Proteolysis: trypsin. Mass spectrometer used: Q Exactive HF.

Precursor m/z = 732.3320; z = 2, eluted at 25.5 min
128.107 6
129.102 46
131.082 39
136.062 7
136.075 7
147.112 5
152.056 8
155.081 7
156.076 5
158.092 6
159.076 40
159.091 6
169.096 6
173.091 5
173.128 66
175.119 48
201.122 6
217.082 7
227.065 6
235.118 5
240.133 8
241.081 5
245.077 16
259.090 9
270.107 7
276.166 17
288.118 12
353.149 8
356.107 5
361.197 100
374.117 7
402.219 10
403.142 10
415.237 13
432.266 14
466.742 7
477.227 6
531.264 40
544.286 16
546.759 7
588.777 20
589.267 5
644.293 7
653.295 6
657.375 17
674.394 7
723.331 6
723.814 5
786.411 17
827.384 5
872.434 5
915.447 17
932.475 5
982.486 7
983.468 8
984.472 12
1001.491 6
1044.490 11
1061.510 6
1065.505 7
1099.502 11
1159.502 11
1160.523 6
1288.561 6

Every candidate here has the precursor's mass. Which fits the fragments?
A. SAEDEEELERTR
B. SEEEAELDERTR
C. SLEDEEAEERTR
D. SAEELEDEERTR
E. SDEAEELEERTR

It is A, SAEDEEELERTR.

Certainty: 0.99
Fragment ions: a2 131.082, y1-NH3 158.092, b2 159.076, y1 175.119, internal ED-CO 217.082, internal ED-H2O 227.065, internal EE-H2O 241.081, internal ED 245.077, internal EE 259.090, b3-H2O 270.107, y2 276.166, b3 288.118, internal EDE-H2O 356.107, internal EDE 374.117, y6++ 402.219, b4 403.142, y3-NH3 415.237, y3 432.266, y7++ 466.742, y8++ 531.264, y4-NH3 544.286, y9++ 588.777, y10-H2O++ 644.293, y10++ 653.295, y5-NH3 657.375, y5 674.394, precursor-H2O++ 723.331, precursor-NH3++ 723.814, y6-NH3 786.411, y7-NH3 915.447, y7 932.475, y8-NH3 1044.490, y8 1061.510, y9-NH3 1159.502, y10-NH3 1288.561